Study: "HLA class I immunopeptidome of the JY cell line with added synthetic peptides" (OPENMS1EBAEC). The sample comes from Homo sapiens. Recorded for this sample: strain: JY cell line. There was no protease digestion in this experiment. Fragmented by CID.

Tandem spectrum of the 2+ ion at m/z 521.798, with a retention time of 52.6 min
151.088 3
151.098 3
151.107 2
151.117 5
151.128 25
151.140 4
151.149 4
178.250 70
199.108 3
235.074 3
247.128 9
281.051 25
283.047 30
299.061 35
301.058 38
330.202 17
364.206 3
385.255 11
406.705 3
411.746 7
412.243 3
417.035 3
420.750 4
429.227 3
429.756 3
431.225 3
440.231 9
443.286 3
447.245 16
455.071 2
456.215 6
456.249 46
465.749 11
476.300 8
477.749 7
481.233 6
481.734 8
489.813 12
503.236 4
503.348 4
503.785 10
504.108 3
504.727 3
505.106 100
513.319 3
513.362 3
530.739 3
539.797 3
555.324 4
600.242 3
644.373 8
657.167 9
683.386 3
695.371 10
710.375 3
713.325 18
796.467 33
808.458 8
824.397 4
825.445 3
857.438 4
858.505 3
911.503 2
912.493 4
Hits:
#1 SPTLRQLDL 99%
Calculated mass: 1041.5819 Da | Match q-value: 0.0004 | From protein: NACHT, LRR and PYD domains-containing protein 11 (NLRP11, P59045) | Protein positions: 802-810 | Protein's organism: Homo sapiens
Fragment ions:
y2 247.128
y7-18(2+) 420.750
y7(2+) 429.756
b8-18(2+) 447.245
b8(2+) 456.249
b5 555.324
y5 644.373
b6 683.386
b7 796.467
y7 858.505
b8 911.503